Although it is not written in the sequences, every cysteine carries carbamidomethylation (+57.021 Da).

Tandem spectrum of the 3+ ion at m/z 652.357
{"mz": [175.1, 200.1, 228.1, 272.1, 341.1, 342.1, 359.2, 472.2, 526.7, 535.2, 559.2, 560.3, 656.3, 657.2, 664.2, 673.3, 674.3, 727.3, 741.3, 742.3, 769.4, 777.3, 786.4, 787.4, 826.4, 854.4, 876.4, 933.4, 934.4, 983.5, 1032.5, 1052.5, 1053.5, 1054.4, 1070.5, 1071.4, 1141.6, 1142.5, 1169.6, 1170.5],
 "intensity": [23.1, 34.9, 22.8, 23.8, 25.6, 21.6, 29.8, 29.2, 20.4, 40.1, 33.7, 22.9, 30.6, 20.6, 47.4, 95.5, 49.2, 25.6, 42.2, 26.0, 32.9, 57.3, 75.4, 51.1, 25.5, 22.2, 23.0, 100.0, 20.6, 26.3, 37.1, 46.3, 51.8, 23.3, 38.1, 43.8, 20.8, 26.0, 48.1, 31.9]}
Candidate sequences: {"NLLREDLESVLNSLSPR": "99%"}
Modified residues: none; Molecular formula: C83H143N25O29; Intensity explained: 56%; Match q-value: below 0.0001; Species: Trichodesmium erythraeum; Measured neutral mass: 1954.049 Da
What each peak is:
m/z 175.1: y1
m/z 200.1: a2
m/z 228.1: b2
m/z 272.1: y2
m/z 341.1: b3
m/z 359.2: y3
m/z 472.2: y4
m/z 526.7: b9-H2O++
m/z 559.2: y5
m/z 656.3: y6-NH3 or y12-H2O++
m/z 673.3: y6
m/z 674.3: y6 iso1
m/z 741.3: b6
m/z 769.4: y7-NH3
m/z 786.4: y7
m/z 826.4: a7
m/z 854.4: b7
m/z 983.5: b8
m/z 1052.5: b9-H2O
m/z 1070.5: b9
m/z 1141.6: a10
m/z 1169.6: b10
m/z 1170.5: b10 iso1

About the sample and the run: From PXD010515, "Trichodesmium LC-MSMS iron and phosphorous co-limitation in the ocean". The sample comes from Trichodesmium erythraeum IMS101. Sample details: strain: IMS101. Digestion was done with trypsin. Run on Orbitrap Fusion. MS2 resolution: low (0.5 m/z tolerance).